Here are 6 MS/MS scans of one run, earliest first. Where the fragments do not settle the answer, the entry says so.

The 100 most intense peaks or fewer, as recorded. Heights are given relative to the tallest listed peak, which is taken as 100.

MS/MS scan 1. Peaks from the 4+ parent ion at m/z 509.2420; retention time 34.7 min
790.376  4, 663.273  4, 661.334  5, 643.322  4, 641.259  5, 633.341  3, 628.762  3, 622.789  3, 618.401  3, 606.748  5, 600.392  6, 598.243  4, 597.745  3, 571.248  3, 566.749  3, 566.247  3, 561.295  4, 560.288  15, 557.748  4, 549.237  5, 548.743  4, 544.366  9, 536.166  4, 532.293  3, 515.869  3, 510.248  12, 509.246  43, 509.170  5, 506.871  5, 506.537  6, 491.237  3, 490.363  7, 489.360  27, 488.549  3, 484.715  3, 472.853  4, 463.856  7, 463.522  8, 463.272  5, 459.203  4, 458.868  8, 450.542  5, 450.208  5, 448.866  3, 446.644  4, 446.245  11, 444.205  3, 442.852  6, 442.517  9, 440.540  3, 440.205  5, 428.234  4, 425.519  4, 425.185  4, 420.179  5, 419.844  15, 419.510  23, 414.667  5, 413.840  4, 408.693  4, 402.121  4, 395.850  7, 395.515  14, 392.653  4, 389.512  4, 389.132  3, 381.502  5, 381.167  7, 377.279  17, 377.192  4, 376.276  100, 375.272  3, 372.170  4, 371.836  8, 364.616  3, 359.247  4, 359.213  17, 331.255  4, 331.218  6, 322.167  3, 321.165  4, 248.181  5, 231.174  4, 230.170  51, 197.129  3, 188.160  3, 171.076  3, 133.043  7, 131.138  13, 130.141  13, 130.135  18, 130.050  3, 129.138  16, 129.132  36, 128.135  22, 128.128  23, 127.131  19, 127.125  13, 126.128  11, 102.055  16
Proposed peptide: [TMT6plex]-ESNTELAEDC[Carbamidomethyl]EIK[TMT6plex] with a calcium ion in place of two protons (+37.947 Da) (unlocalised)
Probability: 0.90
Source protein: Kininogen-1 (Kng1, O08677)
Identified fragments: 376.276 y1; 489.360 y2; 618.401 y3; 566.247 y7^2+; 622.789 y8^2+; 359.213 b1; 446.245 b2; 560.288 b3; 661.334 b4; 790.376 b5; 359.247 y1-17; 600.392 y3-18; 428.234 b2-18; 643.322 b4-18; 331.218 a1; 532.293 a3; 633.341 a4; 102.055 E immonium; 133.043 C(cam) immonium; 230.170 tag ion; 126.128 tag reporter; 127.125 tag reporter; 127.131 tag reporter; 128.128 tag reporter; 128.135 tag reporter; 129.132 tag reporter; 129.138 tag reporter; 130.135 tag reporter; 130.141 tag reporter; 131.138 tag reporter; 231.174 tag ion iso1; 377.279 y1 iso1; 490.363 y2 iso1; 561.295 b3 iso1; 566.749 y7^2+ iso1

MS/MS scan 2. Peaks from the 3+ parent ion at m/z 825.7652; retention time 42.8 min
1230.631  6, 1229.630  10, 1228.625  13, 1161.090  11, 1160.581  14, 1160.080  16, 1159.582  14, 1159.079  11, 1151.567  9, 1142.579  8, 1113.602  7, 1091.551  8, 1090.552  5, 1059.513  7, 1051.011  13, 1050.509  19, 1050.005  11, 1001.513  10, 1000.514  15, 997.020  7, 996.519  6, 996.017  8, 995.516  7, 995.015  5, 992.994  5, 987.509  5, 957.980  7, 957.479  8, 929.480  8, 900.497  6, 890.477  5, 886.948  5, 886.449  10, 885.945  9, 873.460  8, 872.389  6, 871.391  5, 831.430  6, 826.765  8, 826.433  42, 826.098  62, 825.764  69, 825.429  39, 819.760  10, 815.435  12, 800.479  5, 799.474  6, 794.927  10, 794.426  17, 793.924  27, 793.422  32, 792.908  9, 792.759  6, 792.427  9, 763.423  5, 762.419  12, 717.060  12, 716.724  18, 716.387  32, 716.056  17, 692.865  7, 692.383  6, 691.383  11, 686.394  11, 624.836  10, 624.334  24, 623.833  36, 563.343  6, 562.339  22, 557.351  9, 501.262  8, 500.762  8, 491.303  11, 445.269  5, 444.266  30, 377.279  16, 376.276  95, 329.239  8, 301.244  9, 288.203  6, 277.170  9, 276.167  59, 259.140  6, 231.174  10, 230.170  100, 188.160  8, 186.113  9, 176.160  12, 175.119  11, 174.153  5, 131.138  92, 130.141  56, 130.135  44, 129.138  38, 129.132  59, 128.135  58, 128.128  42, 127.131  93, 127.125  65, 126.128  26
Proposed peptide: [TMT6plex]-LDK[Succinyl]ENAIDRAEQAEADK[TMT6plex] as its M+1 isotope
Probability: 0.45
Next best: [TMT6plex]-LDK[Succinyl]ENALDRAEQAEADK[TMT6plex] as its M+1 isotope (prob. 0.45)
Identified fragments for the leading candidate: 376.276 y1; 491.303 y2; 562.339 y3; 691.383 y4; 762.419 y5; 890.477 y6; 1090.552 y8; 623.833 y9^2+; 686.394 b3; 815.435 b4; 929.480 b5; 1000.514 b6; 500.762 b6^2+; 1113.602 b7; 1228.625 b8; 692.865 b9^2+; 792.908 b11^2+; 1050.005 b16^2+; 873.460 y6-17; 885.945 y14-18^2+; 819.760 precursor-17^3+; 825.429 precursor^3+; 230.170 tag ion; 126.128 tag reporter; 127.125 tag reporter; 127.131 tag reporter; 128.128 tag reporter; 128.135 tag reporter; 129.132 tag reporter; 129.138 tag reporter; 130.135 tag reporter; 130.141 tag reporter; 131.138 tag reporter; 231.174 tag ion iso1; 377.279 y1 iso1; 501.262 b6^2+ iso1; 563.343 y3 iso1; 624.334 y9^2+ iso1; 624.836 y9^2+ iso2; 692.383 y4 iso1; 763.423 y5 iso1; 825.764 precursor^3+ iso1; 826.098 precursor^3+ iso2; 826.433 precursor^3+ iso3; 886.449 y14-18^2+ iso1; 886.948 y14-18^2+ iso2; 1001.513 b6 iso1; 1050.509 b16^2+ iso1; 1051.011 b16^2+ iso2; 1091.551 y8 iso1; 1229.630 b8 iso1; 1230.631 b8 iso2

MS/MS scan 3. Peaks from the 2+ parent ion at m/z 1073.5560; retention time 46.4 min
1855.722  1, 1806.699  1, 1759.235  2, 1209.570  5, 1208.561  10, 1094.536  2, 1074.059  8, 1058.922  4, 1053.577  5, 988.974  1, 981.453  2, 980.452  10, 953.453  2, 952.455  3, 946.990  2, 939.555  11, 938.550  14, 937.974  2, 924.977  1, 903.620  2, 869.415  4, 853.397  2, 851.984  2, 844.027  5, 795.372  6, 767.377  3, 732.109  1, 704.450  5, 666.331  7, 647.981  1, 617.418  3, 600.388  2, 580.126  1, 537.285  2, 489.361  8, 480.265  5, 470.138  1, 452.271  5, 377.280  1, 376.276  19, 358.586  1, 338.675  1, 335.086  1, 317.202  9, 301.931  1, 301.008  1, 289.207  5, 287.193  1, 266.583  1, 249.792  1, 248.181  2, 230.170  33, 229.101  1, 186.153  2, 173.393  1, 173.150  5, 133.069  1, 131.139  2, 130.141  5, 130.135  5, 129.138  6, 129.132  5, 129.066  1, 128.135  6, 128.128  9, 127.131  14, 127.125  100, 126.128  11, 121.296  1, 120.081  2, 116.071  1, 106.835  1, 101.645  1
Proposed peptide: [TMT6plex]-SYGEEGQLN[Deamidated]SFSQLK[TMT6plex]
Probability: 0.90
Mods: a TMT 6/10/11-plex tag on the N-terminus, deamidation on N9 and a TMT 6/10/11-plex tag on K15
Formula: C89[13C]8H150N20[15N]2O32
Identified fragments: 376.276 y1; 489.361 y2; 617.418 y3; 704.450 y4; 938.550 y6; 1053.577 y7; 317.202 b1; 480.265 b2; 537.285 b3; 666.331 b4; 795.372 b5; 980.452 b7; 1208.561 b9; 600.388 y3-17; 289.207 a1; 452.271 a2; 767.377 a5; 952.455 a7; 120.081 F immonium; 230.170 tag ion; 126.128 tag reporter; 127.125 tag reporter; 127.131 tag reporter; 128.128 tag reporter; 128.135 tag reporter; 129.132 tag reporter; 129.138 tag reporter; 130.135 tag reporter; 130.141 tag reporter; 131.139 tag reporter; 377.280 y1 iso1; 939.555 y6 iso1; 953.453 a7 iso1; 981.453 b7 iso1; 1209.570 b9 iso1

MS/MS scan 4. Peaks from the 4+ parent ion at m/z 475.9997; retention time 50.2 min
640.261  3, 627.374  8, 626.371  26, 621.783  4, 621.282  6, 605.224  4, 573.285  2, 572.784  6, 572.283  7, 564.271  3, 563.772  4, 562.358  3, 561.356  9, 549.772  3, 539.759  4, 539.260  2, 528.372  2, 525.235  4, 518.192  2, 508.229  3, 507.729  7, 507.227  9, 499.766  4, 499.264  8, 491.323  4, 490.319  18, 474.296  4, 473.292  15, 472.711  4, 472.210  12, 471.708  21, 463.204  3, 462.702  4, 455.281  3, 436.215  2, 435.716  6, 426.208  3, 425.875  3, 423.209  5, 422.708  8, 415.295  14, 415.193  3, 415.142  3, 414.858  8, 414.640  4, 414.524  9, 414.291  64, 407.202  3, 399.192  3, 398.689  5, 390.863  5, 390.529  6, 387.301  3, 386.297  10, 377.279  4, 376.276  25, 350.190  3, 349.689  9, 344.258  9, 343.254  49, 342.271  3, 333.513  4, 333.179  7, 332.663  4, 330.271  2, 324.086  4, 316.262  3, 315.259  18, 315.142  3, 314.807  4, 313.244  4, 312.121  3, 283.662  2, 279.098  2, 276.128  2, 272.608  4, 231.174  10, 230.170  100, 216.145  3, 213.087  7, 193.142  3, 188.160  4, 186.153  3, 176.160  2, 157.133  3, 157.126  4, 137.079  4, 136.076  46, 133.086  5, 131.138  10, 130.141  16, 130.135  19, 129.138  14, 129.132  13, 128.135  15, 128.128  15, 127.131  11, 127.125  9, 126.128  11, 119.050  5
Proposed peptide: unassigned

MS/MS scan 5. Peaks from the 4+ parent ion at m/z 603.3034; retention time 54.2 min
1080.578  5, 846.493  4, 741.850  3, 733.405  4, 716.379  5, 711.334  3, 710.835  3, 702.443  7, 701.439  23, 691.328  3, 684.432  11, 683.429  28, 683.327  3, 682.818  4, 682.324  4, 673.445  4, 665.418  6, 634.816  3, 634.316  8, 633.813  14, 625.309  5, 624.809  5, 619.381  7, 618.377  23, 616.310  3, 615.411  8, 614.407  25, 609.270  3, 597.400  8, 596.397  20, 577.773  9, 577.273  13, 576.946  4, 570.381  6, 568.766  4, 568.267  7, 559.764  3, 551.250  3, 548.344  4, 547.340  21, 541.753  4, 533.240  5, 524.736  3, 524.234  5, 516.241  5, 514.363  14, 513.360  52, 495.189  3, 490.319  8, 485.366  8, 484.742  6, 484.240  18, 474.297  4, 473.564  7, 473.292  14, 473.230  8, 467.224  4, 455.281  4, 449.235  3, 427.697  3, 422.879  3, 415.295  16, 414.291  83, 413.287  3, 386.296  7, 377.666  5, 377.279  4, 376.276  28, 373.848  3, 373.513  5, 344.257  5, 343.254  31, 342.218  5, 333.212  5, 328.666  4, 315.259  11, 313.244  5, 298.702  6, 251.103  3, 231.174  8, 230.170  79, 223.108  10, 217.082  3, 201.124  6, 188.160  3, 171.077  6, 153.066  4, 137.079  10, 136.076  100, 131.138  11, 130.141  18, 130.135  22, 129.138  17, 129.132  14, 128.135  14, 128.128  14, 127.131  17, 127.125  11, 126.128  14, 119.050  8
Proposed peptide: [TMT6plex]-LAVTSYTDIADLM[Oxidation]DAGNK[TMT6plex], carrying a calcium ion in place of two protons (+37.947 Da) at an undetermined site
Probability: 0.90
Source protein: Kinesin-like protein KIF1B (Kif1b, Q60575)
Identified fragments: 376.276 y1; 490.319 y2; 547.340 y3; 618.377 y4; 516.241 y7^2+; 609.270 y9^2+; 343.254 b1; 414.291 b2; 513.360 b3; 614.407 b4; 701.439 b5; 1080.578 b8; 473.292 y2-17; 377.666 y5-17^2+; 484.240 y7-64^2+; 577.273 y9-64^2+; 596.397 b4-18; 683.429 b5-18; 846.493 b6-18; 315.259 a1; 386.296 a2; 485.366 a3; 673.445 a5; 201.124 internal VT; 217.082 internal TD; 223.108 internal SY-28; 251.103 internal SY; 136.076 Y immonium; 230.170 tag ion; 126.128 tag reporter; 127.125 tag reporter; 127.131 tag reporter; 128.128 tag reporter; 128.135 tag reporter; 129.132 tag reporter; 129.138 tag reporter; 130.135 tag reporter; 130.141 tag reporter; 131.138 tag reporter; 137.079 Y immonium iso1; 231.174 tag ion iso1; 344.257 b1 iso1; 377.279 y1 iso1; 415.295 b2 iso1; 474.297 y2-17 iso1; 484.742 y7-64^2+ iso1; 514.363 b3 iso1; 548.344 y3 iso1; 577.773 y9-64^2+ iso1; 597.400 b4-18 iso1; 615.411 b4 iso1; 619.381 y4 iso1; 684.432 b5-18 iso1; 702.443 b5 iso1

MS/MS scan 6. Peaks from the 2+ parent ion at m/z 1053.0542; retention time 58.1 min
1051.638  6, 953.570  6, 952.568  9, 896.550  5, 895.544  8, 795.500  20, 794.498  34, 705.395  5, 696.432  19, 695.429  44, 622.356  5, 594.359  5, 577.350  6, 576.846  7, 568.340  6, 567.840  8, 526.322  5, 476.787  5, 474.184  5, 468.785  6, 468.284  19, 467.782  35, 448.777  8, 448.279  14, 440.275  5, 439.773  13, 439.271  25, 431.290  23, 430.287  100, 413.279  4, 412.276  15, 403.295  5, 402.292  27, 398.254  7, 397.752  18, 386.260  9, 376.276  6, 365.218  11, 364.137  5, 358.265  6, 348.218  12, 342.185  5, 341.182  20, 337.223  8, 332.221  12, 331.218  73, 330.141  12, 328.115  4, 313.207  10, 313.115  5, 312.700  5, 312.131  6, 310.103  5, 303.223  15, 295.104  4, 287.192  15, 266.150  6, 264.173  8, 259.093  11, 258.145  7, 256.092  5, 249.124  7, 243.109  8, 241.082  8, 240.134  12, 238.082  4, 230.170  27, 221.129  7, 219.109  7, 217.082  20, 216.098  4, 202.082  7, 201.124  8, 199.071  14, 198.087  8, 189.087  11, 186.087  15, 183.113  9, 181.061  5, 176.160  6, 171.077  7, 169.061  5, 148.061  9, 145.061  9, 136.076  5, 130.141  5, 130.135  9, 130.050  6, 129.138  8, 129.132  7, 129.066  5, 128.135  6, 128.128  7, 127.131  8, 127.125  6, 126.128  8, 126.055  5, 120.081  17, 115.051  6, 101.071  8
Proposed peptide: [TMT6plex]-TVPPAVTGVTFLSGGQSEE
Probability: 0.99
Mods: a TMT 6/10/11-plex tag on the N-terminus
Formula: C90[13C]4H150N21[15N]O32
Source protein: Fructose-bisphosphate aldolase A (Aldoa, P05064)
Identified fragments: 148.061 y1; 364.137 y3; 331.218 b1; 430.287 b2; 695.429 b5; 794.498 b6; 895.544 b7; 952.568 b8; 130.050 y1-18; 259.093 y2-18; 474.184 y4-18; 412.276 b2-18; 303.223 a1; 402.292 a2; 202.082 internal SGG; 240.134 internal VTG-18; 243.109 internal GGQ; 258.145 internal VTG; 266.150 internal PPA; 330.141 internal SGGQ; 365.218 internal VPPA; 101.071 Q immonium; 120.081 F immonium; 230.170 tag ion; 126.128 tag reporter; 127.125 tag reporter; 127.131 tag reporter; 128.128 tag reporter; 128.135 tag reporter; 129.132 tag reporter; 129.138 tag reporter; 130.135 tag reporter; 130.141 tag reporter; 332.221 b1 iso1; 403.295 a2 iso1; 413.279 b2-18 iso1; 431.290 b2 iso1; 696.432 b5 iso1; 795.500 b6 iso1; 896.550 b7 iso1; 953.570 b8 iso1

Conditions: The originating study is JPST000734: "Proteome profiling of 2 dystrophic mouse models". The sample under study is from Mus musculus. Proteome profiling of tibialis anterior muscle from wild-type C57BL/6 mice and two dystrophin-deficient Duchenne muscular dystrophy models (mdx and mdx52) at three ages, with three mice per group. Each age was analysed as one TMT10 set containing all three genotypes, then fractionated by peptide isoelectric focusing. The protease used was trypsin. MS/MS on Q Exactive, fragmentation by HCD.